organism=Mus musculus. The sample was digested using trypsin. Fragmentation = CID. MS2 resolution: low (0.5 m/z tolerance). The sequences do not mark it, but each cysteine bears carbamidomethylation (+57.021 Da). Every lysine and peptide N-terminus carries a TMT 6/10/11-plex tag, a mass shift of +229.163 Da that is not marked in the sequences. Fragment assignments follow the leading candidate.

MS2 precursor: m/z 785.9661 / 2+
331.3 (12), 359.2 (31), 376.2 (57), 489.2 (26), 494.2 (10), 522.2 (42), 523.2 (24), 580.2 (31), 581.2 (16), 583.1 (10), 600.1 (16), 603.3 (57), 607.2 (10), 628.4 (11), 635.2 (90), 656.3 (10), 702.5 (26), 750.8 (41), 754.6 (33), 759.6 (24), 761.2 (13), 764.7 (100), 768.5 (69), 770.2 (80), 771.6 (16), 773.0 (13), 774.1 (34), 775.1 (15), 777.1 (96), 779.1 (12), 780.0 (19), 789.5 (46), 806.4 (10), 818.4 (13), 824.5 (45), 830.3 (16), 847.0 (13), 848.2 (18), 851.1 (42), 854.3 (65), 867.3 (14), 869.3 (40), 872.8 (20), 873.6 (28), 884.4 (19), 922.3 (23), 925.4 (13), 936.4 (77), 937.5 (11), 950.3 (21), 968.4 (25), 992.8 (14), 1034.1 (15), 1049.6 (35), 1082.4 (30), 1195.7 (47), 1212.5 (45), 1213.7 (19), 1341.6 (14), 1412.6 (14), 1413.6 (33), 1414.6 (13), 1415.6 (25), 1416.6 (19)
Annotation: precursor-H2O(2+) at 777.1; b3 at 635.2; y6 at 936.4; y3 at 603.3; y1 at 376.2; b8 at 1195.7; y5 at 789.5; y8 at 1212.5; b2 at 522.2; b5 at 869.3; y7 at 1049.6; b1 at 359.2; b7 at 1082.4; y2 at 489.2; y4 at 702.5; b6 at 968.4; y8 isotope at 1213.7; a1 at 331.3; y6 isotope at 937.5; a3 or y8(2+) at 607.2; a2 at 494.2
Putative peptide: EYLFSVNIK
Probability: 99%
Calculated monoisotopic mass: 1569.9172 Da; Source protein: Cap-specific mRNA (nucleoside-2'-O-)-methyltransferase 1 (Cmtr1, Q9DBC3); Location: 457-465; Measured neutral mass: 1569.918 Da